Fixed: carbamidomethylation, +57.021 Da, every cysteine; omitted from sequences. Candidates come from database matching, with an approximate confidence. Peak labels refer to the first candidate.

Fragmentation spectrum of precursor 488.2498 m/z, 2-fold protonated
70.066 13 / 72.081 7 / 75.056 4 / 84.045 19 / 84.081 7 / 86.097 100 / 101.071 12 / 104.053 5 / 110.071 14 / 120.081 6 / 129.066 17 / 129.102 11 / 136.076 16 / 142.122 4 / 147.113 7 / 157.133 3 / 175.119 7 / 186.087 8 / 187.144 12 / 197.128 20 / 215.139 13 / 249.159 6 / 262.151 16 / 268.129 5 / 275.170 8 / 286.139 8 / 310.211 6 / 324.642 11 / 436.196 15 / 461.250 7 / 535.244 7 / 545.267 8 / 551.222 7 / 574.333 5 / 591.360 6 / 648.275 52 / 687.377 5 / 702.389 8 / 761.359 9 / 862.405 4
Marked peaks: y1 +R = 175.119; y3 +TC = 436.196; y4 +D = 551.222; y5 +P = 648.275; y5^2+ = 324.642; y6 +L = 761.359; y7 +T = 862.405; b2 +LT = 215.139; b2-H2O = 197.128; b3-H2O = 310.211; a2 = 187.144; imm. P = 70.066; imm. L/I = 86.097
Best candidate: LTLPDTCR, 0.99
Formula: C40H70N12O14S; Error: -0.5 ppm; Matched intensity: 54%; Protein: AP-3 complex subunit beta-2 (Ap3b2, Q9JME5); Position in protein: 999-1006; Organism: Mus musculus; Order not fixed by the main ion series: T6-C7

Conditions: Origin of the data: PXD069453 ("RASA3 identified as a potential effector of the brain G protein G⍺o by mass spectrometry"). Sample from Mus musculus. The study asks whether activated Gαo directly binds effector proteins in the brain. Gαo complexes were immunopurified from mouse brain lysates pretreated with GDP or GTPγS, with control IgG immunoprecipitations as negative controls, in triplicate, and analysed by LC-MS/MS to find proteins enriched with active Gαo. Experimental condition: material: whole brain lysate immunoprecipitate; treatment: anti-Gαo IP, GDP; dose: 100 µM nucleotide; extract: gel plug in-gel tryptic digest. Enzyme used for proteolysis: trypsin. For these measurements the instrument was Q Exactive Plus.